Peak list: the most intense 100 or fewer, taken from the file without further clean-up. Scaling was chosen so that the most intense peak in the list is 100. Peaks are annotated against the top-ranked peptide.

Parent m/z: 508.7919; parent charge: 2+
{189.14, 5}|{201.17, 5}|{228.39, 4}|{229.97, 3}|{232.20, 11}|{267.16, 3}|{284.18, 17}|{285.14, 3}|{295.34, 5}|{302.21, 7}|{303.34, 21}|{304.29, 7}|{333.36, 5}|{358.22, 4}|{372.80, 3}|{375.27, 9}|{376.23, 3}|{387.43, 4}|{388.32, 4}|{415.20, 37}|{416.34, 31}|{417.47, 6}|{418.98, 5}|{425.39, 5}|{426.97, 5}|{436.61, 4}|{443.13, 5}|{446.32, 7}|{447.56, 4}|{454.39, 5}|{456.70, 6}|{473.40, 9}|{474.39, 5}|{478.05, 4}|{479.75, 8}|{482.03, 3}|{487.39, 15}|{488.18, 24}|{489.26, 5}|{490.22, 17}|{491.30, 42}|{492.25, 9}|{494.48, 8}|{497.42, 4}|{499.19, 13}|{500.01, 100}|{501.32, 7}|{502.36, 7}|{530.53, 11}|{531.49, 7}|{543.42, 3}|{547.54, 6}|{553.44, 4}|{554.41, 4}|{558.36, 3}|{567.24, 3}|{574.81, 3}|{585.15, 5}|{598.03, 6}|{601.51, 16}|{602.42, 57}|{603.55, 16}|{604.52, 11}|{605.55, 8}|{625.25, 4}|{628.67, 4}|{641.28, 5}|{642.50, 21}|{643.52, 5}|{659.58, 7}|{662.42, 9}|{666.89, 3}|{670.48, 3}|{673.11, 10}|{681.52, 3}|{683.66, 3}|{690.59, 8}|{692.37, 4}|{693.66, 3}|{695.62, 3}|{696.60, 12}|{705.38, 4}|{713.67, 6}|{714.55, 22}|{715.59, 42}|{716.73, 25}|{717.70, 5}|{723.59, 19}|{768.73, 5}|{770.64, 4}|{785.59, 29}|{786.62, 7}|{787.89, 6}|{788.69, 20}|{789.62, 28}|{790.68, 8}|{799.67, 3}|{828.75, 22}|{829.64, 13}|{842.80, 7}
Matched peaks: 189.14 -> b(2), 232.20 -> y(2), 303.34 -> y(3), 387.43 -> a(4), 415.20 -> y(8)^2 or b(4), 487.39 -> y(5), 500.01 -> parent-H2O^2, 530.53 -> b(5), 601.51 -> b(6), 602.42 -> y(6), 603.55 -> y(6) isotope, 696.60 -> b(7)-H2O, 714.55 -> b(7), 715.59 -> y(7), 716.73 -> y(7) isotope, 785.59 -> b(8), 786.62 -> b(8) isotope, 828.75 -> y(8), 829.64 -> y(8) isotope
Interpretation: STLLDALAGR 99%
Chemical formula: C43H77N13O15
Theoretical neutral mass: 1015.5662 Da
Precursor mass error: +3.0 ppm
Matched intensity: 43%
Bond coverage: 7 of 9
Neutral mass: 1015.569 Da

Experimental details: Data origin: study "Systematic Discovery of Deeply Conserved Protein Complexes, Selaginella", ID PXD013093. The sample is from Selaginella moellendorffii. Recorded for this sample: run type: fraction series; material: green tissue; extract: native protein extract, size exclusion chromatography; fraction: SEC fraction 03. The digestion used trypsin. Spectra were acquired on Orbitrap Fusion Lumos. Low-resolution MS/MS; allow 0.5 m/z on fragment masses.